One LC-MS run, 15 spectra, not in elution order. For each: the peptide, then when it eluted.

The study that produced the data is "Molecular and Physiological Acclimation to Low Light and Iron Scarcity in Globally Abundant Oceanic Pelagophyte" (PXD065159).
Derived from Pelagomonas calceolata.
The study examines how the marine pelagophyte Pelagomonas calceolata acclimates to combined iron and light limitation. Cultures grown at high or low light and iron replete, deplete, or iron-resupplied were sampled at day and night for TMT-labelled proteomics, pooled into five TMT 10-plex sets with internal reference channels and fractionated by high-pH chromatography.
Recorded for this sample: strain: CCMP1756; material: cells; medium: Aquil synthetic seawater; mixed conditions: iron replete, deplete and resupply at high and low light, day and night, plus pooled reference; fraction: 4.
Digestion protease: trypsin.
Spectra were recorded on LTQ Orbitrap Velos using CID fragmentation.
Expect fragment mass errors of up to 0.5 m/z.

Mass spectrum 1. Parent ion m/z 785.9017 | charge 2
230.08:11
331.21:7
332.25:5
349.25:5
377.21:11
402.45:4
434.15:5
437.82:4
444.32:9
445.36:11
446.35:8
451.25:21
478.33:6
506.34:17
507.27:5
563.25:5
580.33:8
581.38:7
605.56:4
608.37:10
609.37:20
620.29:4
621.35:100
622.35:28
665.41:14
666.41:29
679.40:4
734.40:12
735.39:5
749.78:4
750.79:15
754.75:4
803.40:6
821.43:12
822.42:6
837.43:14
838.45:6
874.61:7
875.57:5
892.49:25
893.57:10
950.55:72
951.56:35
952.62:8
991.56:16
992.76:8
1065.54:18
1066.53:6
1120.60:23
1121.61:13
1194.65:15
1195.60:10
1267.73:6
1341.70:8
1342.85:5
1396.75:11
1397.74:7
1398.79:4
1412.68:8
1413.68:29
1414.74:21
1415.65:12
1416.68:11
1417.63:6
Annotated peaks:
y3	451.25
y4	580.33
y5	679.40
y7	837.43
y8	950.55
y9	1065.54
y10	1194.65
b1	377.21
b2	506.34
b3	621.35
b4	734.40
b5	821.43
b6	892.49
b7	991.56
b8	1120.60
b9	1267.73
b10	1396.75
y3-NH3	434.15
y4-NH3	563.25
y5-H2O 2+	331.21
b5-H2O	803.40
b6-H2O	874.61
a1	349.25
a2	478.33
b2 iso1	507.27
b3 iso1	622.35
b4 iso1	735.39
b5 iso1	822.42
y7 iso1	838.45
b6-H2O iso1	875.57
b6 iso1	893.57
y8 iso1	951.56
b7 iso1	992.76
y9 iso1	1066.53
b8 iso1	1121.61
y10 iso1	1195.60
b10 iso1	1397.74
Sequence: [+229.1629]-FEDISAVEFER, 0.99
Retention time: 61.4 min

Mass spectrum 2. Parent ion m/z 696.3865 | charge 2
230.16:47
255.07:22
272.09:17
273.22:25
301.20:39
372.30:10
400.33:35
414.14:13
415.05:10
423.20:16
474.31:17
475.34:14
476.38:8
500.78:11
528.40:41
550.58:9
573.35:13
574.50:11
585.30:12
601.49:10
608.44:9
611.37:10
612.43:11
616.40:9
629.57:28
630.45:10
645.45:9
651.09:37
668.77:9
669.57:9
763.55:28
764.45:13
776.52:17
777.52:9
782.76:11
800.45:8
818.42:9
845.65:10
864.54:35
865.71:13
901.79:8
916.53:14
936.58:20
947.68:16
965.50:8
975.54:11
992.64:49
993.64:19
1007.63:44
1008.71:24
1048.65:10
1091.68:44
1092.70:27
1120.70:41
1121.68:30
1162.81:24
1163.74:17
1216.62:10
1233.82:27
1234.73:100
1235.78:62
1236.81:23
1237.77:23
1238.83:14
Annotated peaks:
y5	616.40
y6	763.55
y7	864.54
y8	992.64
y9	1091.68
b1	301.20
b2	400.33
b3	528.40
b4	629.57
b5	776.52
b6	936.58
b7	1007.63
b8	1120.70
y8-NH3	975.54
b4-H2O	611.37
b4-NH3	612.43
a1	273.22
a2	372.30
a4	601.49
b4 iso1	630.45
y6 iso1	764.45
b5 iso1	777.52
y7 iso1	865.71
y8 iso1	993.64
b7 iso1	1008.71
y9 iso1	1092.70
b8 iso1	1121.68
Sequence: [+229.1629]-AVQTFC[+57.0215]ALPR, 0.99
Retention time: 50.9 min

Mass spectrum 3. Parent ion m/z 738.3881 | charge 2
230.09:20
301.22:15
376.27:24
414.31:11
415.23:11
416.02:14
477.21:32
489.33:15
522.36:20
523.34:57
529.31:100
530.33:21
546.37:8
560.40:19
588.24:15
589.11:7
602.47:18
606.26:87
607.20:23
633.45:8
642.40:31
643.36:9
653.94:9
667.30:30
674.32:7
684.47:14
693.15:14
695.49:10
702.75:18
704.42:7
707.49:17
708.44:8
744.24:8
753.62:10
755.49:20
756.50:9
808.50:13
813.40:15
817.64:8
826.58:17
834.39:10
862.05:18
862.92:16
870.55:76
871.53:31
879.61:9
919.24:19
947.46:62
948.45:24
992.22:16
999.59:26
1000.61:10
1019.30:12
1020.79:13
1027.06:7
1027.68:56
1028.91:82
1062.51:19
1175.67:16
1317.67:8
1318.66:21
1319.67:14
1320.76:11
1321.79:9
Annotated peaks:
y4	477.21
y5	606.26
y7	834.39
y8	947.46
y9	1062.51
y10	1175.67
b1	301.22
b2	414.31
b3	529.31
b4	642.40
b5	755.49
b6	870.55
b7	999.59
y6-NH3	704.42
y5-H2O or y10 2+	588.24
b3 iso1	530.33
y5 iso1	607.20
b4 iso1	643.36
b5 iso1	756.50
b6 iso1	871.53
y8 iso1	948.45
b7 iso1	1000.61
Sequence: [+229.1629]-AIDLIDEAC[+57.0215]AR, 0.95
Retention time: 57.3 min

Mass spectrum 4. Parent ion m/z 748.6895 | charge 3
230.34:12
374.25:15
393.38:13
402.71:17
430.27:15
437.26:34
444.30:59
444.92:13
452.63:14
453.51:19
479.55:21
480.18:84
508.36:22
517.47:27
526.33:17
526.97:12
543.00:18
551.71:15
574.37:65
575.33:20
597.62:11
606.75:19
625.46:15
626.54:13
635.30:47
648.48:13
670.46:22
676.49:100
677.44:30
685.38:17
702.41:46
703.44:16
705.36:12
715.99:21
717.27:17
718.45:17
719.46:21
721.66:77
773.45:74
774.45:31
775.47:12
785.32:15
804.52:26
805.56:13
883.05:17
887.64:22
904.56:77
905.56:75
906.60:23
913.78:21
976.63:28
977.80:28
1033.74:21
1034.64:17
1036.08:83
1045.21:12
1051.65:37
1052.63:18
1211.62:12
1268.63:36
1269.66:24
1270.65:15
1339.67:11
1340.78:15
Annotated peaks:
y3	437.26
y4	574.37
y5	702.41
y6	773.45
y8	1051.65
y8 2+	526.33
y9	1211.62
y9 2+	606.75
y10	1268.63
y11	1339.67
y11 2+	670.46
y14 2+	785.32
y16 2+	883.05
b1	393.38
b4	676.49
b6	804.52
b8	976.63
b9	1033.74
b9 2+	517.47
b11	1340.78
y5-NH3	685.38
b9-H2O 2+	508.36
a4	648.48
y7 or b15 2+	904.56
y4 iso1	575.33
b4 iso1	677.44
y5 iso1	703.44
y6 iso1	774.45
b6 iso1	805.56
b9 iso1	1034.64
y8 iso1	1052.63
y10 iso1	1269.66
Sequence: [+229.1629]-YSPVAGTAGC[+57.0215]FMAQHFDR, 0.99
Retention time: 56.9 min

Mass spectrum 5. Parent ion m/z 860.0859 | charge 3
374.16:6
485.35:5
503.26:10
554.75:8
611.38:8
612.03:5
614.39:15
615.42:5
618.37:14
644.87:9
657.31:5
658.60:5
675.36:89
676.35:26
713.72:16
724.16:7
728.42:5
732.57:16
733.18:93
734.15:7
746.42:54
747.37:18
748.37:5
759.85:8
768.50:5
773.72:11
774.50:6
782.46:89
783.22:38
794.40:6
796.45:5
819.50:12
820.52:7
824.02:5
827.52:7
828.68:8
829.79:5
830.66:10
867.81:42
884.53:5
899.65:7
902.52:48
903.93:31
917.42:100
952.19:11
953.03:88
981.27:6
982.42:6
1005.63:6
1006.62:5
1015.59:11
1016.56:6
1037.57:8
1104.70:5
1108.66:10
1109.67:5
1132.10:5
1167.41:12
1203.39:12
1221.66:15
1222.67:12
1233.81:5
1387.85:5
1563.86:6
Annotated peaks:
y5	503.26
y6	618.37
y7	675.36
y8	746.42
y10	902.52
y11	1015.59
b4	794.40
b7	1037.57
b8	1108.66
b9	1221.66
b11 2+	733.18
b12	1563.86
b12 2+	782.46
b14 2+	867.81
b15 2+	917.42
b17 2+	981.27
b21 2+	1167.41
y5-H2O	485.35
y7-H2O	657.31
y8-H2O	728.42
y9-H2O	827.52
b12-H2O 2+	773.72
y7 iso1	676.35
y8 iso1	747.37
y11 iso1	1016.56
b8 iso1	1109.67
b9 iso1	1222.67
Sequence: [+229.1629]-QC[+57.0215]EFGDAALNEVLGVAGDEGAAR, 0.99
Retention time: 70.3 min

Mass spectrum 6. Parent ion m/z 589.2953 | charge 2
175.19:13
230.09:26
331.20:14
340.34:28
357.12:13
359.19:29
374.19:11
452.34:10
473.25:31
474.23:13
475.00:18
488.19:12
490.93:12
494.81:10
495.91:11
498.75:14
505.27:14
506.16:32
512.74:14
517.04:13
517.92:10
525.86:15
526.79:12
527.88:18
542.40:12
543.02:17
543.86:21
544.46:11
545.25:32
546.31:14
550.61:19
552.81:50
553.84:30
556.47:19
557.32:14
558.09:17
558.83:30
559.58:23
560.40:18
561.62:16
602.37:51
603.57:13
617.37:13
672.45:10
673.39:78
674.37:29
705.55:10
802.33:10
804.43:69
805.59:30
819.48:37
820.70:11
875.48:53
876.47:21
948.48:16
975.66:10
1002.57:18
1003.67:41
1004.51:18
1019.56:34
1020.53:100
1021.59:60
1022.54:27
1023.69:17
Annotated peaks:
y1	175.19
y3	374.19
y4	505.27
y7	819.48
b1	359.19
b2	473.25
b3	602.37
b4	673.39
b5	804.43
b6	875.48
b7	1003.67
a1	331.20
b2 iso1	474.23
b3 iso1	603.57
b4 iso1	674.37
b5 iso1	805.59
b6 iso1	876.47
b7 iso1	1004.51
Sequence: [+229.1629]-ENEAMAQR, 0.99
Retention time: 28.2 min

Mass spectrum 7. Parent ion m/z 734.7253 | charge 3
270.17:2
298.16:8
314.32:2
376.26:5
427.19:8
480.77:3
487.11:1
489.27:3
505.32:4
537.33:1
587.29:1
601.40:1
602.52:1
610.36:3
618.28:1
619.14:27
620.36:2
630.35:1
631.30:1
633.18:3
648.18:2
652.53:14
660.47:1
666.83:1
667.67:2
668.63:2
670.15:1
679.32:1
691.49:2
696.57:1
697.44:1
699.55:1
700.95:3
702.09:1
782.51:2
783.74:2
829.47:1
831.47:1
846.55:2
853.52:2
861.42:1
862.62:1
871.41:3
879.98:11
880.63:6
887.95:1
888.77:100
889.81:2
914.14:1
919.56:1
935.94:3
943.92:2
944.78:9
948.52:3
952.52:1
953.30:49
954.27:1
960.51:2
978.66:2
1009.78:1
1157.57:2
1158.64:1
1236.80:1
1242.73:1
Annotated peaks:
y1	376.26
y2	505.32
y6	960.51
y6 2+	480.77
y13 2+	888.77
y14 2+	953.30
b3	298.16
b4	427.19
y14-NH3 2+	944.78
b9-H2O	948.52
a3	270.17
y8 2+ or y3	619.14
Sequence: [+42.0106]-AAIEPNQTVYINNLNEK[+229.1629], 0.99
Retention time: 59.7 min

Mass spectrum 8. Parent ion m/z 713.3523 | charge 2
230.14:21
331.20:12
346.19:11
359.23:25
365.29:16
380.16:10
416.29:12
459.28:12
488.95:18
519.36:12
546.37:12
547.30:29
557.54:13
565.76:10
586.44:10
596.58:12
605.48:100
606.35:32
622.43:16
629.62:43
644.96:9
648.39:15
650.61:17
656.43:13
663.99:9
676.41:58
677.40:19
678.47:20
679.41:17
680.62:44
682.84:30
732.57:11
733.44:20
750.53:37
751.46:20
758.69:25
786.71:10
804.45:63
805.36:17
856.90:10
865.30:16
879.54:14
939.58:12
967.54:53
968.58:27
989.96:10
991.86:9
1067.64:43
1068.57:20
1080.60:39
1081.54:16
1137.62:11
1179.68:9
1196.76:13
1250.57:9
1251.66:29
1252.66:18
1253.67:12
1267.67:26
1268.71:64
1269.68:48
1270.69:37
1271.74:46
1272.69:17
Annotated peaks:
y3	346.19
y4	459.28
y5	622.43
y6	750.53
y7	879.54
y9	1067.64
b1	359.23
b2	416.29
b3	547.30
b4	676.41
b5	804.45
b6	967.54
b7	1080.60
b8	1137.62
b9	1251.66
y6-NH3	733.44
a1	331.20
a3	519.36
a4	648.39
b4 iso1	677.40
y6 iso1	751.46
b5 iso1	805.36
b6 iso1	968.58
y9 iso1	1068.57
b7 iso1	1081.54
b9 iso1	1252.66
Sequence: [+229.1629]-EGMEQYIGNR, 0.99
Retention time: 46.6 min

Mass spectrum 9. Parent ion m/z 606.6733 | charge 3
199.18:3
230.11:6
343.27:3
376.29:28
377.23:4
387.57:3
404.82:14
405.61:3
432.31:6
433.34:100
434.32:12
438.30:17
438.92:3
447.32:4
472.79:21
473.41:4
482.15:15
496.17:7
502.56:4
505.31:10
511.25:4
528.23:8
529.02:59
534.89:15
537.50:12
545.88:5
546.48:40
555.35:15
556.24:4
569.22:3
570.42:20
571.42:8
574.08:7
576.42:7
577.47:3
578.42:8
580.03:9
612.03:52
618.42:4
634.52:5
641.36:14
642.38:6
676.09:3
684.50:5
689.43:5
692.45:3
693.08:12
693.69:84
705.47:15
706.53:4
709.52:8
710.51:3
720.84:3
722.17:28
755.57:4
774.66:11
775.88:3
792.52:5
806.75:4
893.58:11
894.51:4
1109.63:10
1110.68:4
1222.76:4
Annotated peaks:
y1	376.29
y2	433.34
y4	709.52
b1	343.27
b3	634.52
b4	705.47
b5	792.52
b6	893.58
b6 2+	447.32
b8	1109.63
b8 2+	555.35
b9	1222.76
b9 2+	612.03
b10 2+	693.69
b11 2+	722.17
y3-H2O	578.42
y4-NH3	692.45
b6-H2O 2+	438.30
b8-H2O 2+	546.48
b10-H2O 2+	684.50
y1 iso1	377.23
y2 iso1	434.32
b4 iso1	706.53
y4 iso1	710.51
b6 iso1	894.51
b8 iso1	1110.68
Sequence: [+229.1629]-LYQASTSELYGK[+229.1629], 0.99
Retention time: 54.2 min

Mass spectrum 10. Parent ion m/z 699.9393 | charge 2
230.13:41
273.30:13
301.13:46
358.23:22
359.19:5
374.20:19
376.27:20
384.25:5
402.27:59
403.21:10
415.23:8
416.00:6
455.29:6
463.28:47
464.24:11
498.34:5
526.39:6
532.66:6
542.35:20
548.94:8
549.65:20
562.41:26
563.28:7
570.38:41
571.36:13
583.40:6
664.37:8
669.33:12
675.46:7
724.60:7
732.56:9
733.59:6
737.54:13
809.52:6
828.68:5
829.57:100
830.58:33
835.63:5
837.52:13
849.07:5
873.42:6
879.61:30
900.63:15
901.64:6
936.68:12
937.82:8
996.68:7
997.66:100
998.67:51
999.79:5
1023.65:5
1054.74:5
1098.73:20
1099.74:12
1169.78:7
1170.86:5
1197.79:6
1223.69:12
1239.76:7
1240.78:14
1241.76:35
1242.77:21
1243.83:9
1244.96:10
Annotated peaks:
y1	376.27
y2	463.28
y3	562.41
y4	675.46
y5	732.56
y6	829.57
y6 2+	415.23
y7	900.63
y8	997.66
y9	1098.73
b1	301.13
b2	402.27
b4	570.38
b7	837.52
b8	936.68
b9	1023.65
b2-H2O	384.25
a1	273.30
a2	374.20
a4	542.35
a7	809.52
b2 iso1	403.21
y2 iso1	464.24
y3 iso1	563.28
b4 iso1	571.36
y6 iso1	830.58
y7 iso1	901.64
b8 iso1	937.82
y8 iso1	998.67
y9 iso1	1099.74
Sequence: [+229.1629]-ATPAPGLVSK[+229.1629], 0.99
Retention time: 44.6 min

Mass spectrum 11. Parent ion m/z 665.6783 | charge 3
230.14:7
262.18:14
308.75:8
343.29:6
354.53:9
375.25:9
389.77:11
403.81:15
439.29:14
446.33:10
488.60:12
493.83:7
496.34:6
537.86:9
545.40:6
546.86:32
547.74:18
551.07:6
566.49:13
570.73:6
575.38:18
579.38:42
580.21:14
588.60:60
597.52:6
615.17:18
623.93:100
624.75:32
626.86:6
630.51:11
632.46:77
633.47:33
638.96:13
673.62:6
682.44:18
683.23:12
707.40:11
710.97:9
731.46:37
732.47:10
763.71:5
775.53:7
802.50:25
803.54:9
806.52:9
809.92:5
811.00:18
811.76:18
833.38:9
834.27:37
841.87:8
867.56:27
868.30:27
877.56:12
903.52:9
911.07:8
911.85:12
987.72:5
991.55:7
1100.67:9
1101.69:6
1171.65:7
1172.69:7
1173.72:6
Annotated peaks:
y2	262.18
y3	375.25
y4	446.33
y5	575.38
y6	632.46
y7	731.46
y8	802.50
y9	903.52
b4	707.40
b5	806.52
b6	877.56
b6 2+	439.29
b7	991.55
b7 2+	496.34
b8 2+	546.86
b9 2+	597.52
b11 2+	682.44
b12 2+	710.97
b13 2+	775.53
b14 2+	811.00
b15 2+	867.56
b16 2+	911.07
y10-H2O 2+	493.83
y11-H2O 2+	551.07
y12-H2O	1171.65
y12-NH3	1172.69
b8-H2O 2+	537.86
b9-H2O 2+	588.60
b10-H2O 2+	623.93
b11-H2O 2+	673.62
y6 iso1	633.47
y7 iso1	732.47
y8 iso1	803.54
y12-NH3 iso1	1173.72
Sequence: [+229.1629]-AVC[+57.0215]M[+15.9949]VANTTAVGEALSR, 0.99
Retention time: 52.2 min

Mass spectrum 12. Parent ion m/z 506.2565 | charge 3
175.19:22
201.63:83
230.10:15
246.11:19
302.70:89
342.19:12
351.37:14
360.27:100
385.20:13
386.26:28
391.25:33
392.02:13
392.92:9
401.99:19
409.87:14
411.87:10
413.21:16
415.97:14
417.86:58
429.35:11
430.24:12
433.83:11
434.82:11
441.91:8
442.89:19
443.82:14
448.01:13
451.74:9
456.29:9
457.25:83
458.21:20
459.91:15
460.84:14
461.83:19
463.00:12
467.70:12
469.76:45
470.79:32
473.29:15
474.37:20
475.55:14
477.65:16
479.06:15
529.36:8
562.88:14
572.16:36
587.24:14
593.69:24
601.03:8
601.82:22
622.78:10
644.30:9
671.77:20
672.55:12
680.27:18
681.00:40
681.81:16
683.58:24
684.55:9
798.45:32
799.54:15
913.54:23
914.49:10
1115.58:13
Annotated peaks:
y1	175.19
y3 2+	201.63
y5 2+	302.70
y6 2+	360.27
y7 2+	417.86
b2	386.26
b5	683.58
b6	798.45
b7	913.54
b9	1115.58
b10 2+	593.69
b11 2+	671.77
a3	429.35
b3 or b7 2+	457.25
b5 iso1	684.55
b6 iso1	799.54
b7 iso1	914.49
Sequence: [+229.1629]-GVAPEDDSDARR, 0.99
Retention time: 26.0 min

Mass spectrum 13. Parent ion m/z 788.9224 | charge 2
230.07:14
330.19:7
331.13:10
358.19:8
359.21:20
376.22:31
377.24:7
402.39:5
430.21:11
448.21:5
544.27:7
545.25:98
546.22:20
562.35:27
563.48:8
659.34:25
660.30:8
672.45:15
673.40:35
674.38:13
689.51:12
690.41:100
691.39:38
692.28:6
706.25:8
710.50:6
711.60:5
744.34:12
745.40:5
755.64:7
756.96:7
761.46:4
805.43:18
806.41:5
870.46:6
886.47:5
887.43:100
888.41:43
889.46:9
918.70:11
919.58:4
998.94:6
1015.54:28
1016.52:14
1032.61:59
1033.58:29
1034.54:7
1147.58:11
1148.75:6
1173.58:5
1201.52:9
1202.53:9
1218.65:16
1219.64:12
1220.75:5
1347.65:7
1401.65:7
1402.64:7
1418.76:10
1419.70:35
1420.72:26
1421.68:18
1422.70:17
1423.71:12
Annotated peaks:
y1	376.22
y2	562.35
y3	690.41
y4	805.43
y5	918.70
y6	1032.61
y7	1147.58
y8	1218.65
b1	359.21
b2	430.21
b3	545.25
b4	659.34
b6	887.43
b8	1201.52
y1-H2O	358.19
y2-H2O	544.27
y3-H2O	672.45
y3-NH3	673.40
b6-NH3	870.46
a1	331.13
a2	402.39
a8	1173.58
b7 or y6-NH3	1015.54
y1 iso1	377.24
b3 iso1	546.22
y2 iso1	563.48
b4 iso1	660.30
y3-NH3 iso1	674.38
y3 iso1	691.39
y4 iso1	806.41
b6 iso1	888.41
y5 iso1	919.58
y6 iso1	1033.58
y7 iso1	1148.75
b8 iso1	1202.53
y8 iso1	1219.64
Sequence: [+229.1629]-EADNLDQWK[+229.1629], 0.99
Retention time: 51.8 min

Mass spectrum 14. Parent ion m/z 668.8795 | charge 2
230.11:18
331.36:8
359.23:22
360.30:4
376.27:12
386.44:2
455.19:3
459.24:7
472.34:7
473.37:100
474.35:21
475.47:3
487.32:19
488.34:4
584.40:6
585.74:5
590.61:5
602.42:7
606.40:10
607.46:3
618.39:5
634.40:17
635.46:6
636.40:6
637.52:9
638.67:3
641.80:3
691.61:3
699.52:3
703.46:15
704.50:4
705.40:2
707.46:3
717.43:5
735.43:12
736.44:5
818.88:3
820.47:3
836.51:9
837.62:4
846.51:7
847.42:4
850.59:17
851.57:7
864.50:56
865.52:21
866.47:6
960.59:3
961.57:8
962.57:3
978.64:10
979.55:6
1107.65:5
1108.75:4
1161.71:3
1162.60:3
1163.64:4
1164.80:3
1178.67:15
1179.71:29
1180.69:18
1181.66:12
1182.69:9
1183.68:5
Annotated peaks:
y1	376.27
y2	473.37
y3	602.42
y4	703.46
y5	850.59
y6	978.64
b1	359.23
b2	487.32
b3	634.40
b4	735.43
b5	864.50
b6	961.57
y3-H2O	584.40
y6-H2O	960.59
b4-H2O	717.43
b5-H2O	846.51
a1	331.36
a2	459.24
a3	606.40
a4	707.46
a5	836.51
b1 iso1	360.30
y2 iso1	474.35
b2 iso1	488.34
b3 iso1	635.46
y4 iso1	704.50
b4 iso1	736.44
y5 iso1	851.57
b5 iso1	865.52
b6 iso1	962.57
y6 iso1	979.55
Sequence: [+229.1629]-EQFTEPK[+229.1629], 0.99
Retention time: 41.8 min

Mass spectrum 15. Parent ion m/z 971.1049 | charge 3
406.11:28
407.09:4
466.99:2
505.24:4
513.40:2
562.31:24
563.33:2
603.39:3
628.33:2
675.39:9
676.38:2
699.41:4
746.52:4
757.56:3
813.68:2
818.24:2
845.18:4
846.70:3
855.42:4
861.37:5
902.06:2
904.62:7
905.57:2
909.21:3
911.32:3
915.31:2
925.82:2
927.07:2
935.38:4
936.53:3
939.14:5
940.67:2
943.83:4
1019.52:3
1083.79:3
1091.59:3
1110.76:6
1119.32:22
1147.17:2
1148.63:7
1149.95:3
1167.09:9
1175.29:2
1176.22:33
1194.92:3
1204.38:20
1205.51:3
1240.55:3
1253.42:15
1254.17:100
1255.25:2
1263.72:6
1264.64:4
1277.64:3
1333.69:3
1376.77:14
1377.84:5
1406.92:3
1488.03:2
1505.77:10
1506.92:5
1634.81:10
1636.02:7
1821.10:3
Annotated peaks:
y3	406.11
y4	505.24
y5	562.31
y6	675.39
y7	746.52
y8	861.37
y10	1091.59
y12	1277.64
b3	513.40
b4	628.33
b5	757.56
b6	904.62
b7	1019.52
b8	1148.63
b9	1263.72
b10	1376.77
b11	1505.77
b12	1634.81
b13 2+	846.70
b17 2+	1083.79
b18 2+	1119.32
b20 2+	1204.38
b21 2+	1253.42
b22 2+	1333.69
b14-H2O 2+	902.06
y3 iso1	407.09
y5 iso1	563.33
y6 iso1	676.38
b6 iso1	905.57
b9 iso1	1264.64
b10 iso1	1377.84
b11 iso1	1506.92
Sequence: [+229.1629]-VLADEFDEDLEEGEDDDALGVC[+57.0215]AR, 0.99
Retention time: 70.5 min